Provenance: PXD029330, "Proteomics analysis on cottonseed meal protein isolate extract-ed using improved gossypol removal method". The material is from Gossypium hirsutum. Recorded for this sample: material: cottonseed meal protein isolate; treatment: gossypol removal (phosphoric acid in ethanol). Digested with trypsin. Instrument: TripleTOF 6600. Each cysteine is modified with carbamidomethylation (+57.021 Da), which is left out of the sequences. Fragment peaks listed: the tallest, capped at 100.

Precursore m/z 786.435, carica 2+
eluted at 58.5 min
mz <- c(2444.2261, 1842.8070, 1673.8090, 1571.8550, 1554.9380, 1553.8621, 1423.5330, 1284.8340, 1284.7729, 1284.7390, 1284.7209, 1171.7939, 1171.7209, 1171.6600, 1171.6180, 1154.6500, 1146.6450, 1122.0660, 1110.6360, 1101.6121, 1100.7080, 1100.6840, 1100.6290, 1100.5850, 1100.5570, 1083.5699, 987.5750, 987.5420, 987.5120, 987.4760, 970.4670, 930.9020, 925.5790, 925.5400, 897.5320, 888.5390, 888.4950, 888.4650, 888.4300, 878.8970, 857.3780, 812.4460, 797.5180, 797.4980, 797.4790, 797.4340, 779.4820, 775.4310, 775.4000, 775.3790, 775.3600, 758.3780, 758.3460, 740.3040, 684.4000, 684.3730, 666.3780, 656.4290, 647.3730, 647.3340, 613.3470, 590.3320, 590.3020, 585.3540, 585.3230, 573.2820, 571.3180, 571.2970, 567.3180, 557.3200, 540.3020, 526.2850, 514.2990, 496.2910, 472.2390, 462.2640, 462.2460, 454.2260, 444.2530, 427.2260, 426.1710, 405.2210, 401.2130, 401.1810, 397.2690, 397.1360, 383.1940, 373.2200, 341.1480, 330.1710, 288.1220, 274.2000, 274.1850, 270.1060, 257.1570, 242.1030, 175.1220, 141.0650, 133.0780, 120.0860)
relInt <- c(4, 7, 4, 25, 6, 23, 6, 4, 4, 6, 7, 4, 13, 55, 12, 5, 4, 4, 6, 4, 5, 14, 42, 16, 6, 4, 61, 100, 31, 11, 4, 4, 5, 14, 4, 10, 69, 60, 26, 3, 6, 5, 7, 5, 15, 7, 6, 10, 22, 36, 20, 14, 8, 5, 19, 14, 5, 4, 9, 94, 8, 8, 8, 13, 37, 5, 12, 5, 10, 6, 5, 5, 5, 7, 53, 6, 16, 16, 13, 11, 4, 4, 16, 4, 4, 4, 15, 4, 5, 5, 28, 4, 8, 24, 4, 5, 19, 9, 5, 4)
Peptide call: ASEIAIVLQGQGMVR (99%)
Modified residues: none | Formula: C67H118N20O21S | Backbone bonds with an ion: 12 of 14 | Order not shown by the fragments: A1-E3
Explained peaks: b2-H2O (141.0650), y1 (175.1220), y2-NH3 (257.1570), b3-H2O (270.1060), y2 (274.1850), b3 (288.1220), b4-H2O (383.1940), y3 (405.2210), internal LQGQ (427.2260), b5-H2O (454.2260), y4 (462.2460), b5 (472.2390), b6-H2O (567.3180), y5-NH3 (573.2820), b6 (585.3230), y5 (590.3020), y6 (647.3340), b7-H2O (666.3780), b7 (684.4000), y7 (775.3790), b8 (797.4790), y8 (888.4650), b9 (925.5400), y9 (987.5420), y10 (1100.6290), b11 (1110.6360), y11-NH3 (1154.6500), y11 (1171.6600), y12 (1284.7390), prec (1571.8550)